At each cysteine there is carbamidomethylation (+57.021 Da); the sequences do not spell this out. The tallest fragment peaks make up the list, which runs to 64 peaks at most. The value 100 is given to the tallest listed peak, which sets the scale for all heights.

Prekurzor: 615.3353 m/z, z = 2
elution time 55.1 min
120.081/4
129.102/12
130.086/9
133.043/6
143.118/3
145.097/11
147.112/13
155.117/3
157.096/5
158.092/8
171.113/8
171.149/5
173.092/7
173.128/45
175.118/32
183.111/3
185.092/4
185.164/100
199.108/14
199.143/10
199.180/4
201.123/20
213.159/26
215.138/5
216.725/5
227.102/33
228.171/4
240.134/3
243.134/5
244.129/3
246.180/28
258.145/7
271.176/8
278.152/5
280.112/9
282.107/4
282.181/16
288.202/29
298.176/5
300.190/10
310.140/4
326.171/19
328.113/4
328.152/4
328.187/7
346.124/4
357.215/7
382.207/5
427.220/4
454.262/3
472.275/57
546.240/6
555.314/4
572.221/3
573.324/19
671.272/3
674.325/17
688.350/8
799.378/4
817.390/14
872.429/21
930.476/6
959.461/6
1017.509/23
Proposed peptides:
  VISIEDTPEVK (0.99)
Molecular formula: C54H92N12O20
Mass error: +0.8 ppm
Intensity explained: 68%
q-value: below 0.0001
Protein: Type IV secretion system protein (pilX11, B1VJ56)
Location: 193-203
Taxon: Proteus mirabilis
Precursor neutral mass: 1228.656 Da
Residues whose order the peaks leave open: V1-I2, P8-E9
Assigned peaks:
- 129.102: y1-H2O
- 130.086: y1-NH3
- 147.112: y1
- 171.113: int. TP-CO
- 173.128: int. IS-CO
- 183.111: int. IS-H2O
- 185.164: a2
- 199.108: int. TP
- 201.123: int. IS
- 213.159: b2
- 215.138: int. IE-CO
- 227.102: int. PE
- 228.171: y2-H2O
- 243.134: int. IE
- 246.180: y2
- 282.181: b3-H2O
- 300.190: b3
- 310.140: int. TPE-H2O
- 326.171: int. PEV
- 328.113: int. EDT-H2O
- 328.152: int. TPE
- 346.124: int. EDT
- 357.215: y3-H2O
- 427.220: int. TPEV
- 454.262: y4-H2O
- 472.275: y4
- 555.314: y5-H2O
- 573.324: y5
- 688.350: y6
- 799.378: y7-H2O
- 817.390: y7
- 930.476: y8
- 1017.509: y9

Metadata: Species in the dataset: Candida albicans and Proteus mirabilis HI4320. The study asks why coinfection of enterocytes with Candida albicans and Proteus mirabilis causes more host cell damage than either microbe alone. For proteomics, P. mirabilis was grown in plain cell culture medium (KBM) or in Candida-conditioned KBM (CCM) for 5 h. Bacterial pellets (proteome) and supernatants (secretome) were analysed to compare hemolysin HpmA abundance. Recorded for this sample: strain: HI4320; medium: KBM cell culture medium; treatment: none (unconditioned medium); time: 5 h. Proteolysis was carried out with trypsin. Which instrument? Q Exactive HF.